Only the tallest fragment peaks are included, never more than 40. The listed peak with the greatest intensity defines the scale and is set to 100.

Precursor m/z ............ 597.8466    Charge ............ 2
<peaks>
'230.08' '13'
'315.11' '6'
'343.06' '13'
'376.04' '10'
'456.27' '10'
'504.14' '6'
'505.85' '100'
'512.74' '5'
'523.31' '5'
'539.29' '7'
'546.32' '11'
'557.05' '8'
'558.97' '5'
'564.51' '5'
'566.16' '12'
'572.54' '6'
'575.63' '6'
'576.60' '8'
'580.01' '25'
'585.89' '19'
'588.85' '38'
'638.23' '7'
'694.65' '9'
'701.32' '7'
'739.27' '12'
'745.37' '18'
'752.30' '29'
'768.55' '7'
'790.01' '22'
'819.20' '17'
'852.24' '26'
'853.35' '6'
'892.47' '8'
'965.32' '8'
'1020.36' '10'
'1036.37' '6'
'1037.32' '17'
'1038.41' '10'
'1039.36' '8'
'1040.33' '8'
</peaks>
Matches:
- (tmt)-LITGMFQR, confident, 99%
Molecular formula: C51[13C]4H92N13[15N]O13S; Intensity explained: 31%; Protein's organism: Mus musculus; Observed mass: 1193.679 Da
Annotated peaks: 315.11 is a1, 343.06 is b1, 456.27 is b2, 539.29 is b3-H2O, 557.05 is b3, 588.85 is p-H2O 2+, 638.23 is y5, 739.27 is y6, 745.37 is b5, 852.24 is y7, 853.35 is y7 isotope, 892.47 is b6, 1020.36 is b7

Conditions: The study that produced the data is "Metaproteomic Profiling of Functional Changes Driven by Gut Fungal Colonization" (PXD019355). The sample originates from Mus musculus. Sample details: material: jejunal tissue. The proteins were cleaved with trypsin. Mass spectrometer: Orbitrap Fusion Lumos. Fragmentation method: CID. Fragment m/z values are accurate only to about 0.5.